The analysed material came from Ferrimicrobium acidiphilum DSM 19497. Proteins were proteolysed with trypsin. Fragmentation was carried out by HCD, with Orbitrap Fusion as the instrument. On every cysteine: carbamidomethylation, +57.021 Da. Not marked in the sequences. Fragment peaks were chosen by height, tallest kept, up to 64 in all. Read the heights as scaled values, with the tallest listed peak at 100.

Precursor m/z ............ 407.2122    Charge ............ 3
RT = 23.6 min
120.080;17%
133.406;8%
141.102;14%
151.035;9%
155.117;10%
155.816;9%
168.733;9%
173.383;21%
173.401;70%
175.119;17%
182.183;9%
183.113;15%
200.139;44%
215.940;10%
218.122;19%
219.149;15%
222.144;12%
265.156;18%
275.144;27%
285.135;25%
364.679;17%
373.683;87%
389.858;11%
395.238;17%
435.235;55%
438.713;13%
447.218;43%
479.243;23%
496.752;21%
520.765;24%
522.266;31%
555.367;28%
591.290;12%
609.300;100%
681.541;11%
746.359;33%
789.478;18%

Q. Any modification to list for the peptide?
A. None to report.

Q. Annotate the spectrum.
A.
| m/z | ion |
|---|---|
| 175.119 | y1 +R |
| 435.235 | y3 +PY |
| 218.122 | y3 2+ |
| 522.266 | y4 +S |
| 609.300 | y5 +S |
| 746.359 | y6 +H |
| 373.683 | y6 2+ |
| 447.218 | y7 2+ +F |
| 496.752 | y8 2+ +V |
| 591.290 | y5-H2O |
| 364.679 | y6-H2O 2+ |
| 200.139 | a2 |
| 285.135 | internal-FH |
| 120.080 | F immonium |

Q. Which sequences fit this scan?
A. NLVFHSSPYR
Confidence in the match: 0.99

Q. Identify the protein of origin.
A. Galactose-1-phosphate uridylyltransferase (galT, A0A0D8FXY7), residues 272 to 281.

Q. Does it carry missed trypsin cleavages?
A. Zero.

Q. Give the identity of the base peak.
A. Identity of m/z 609.300: y5 - the last 5 residues (SSPYR), charge 1+.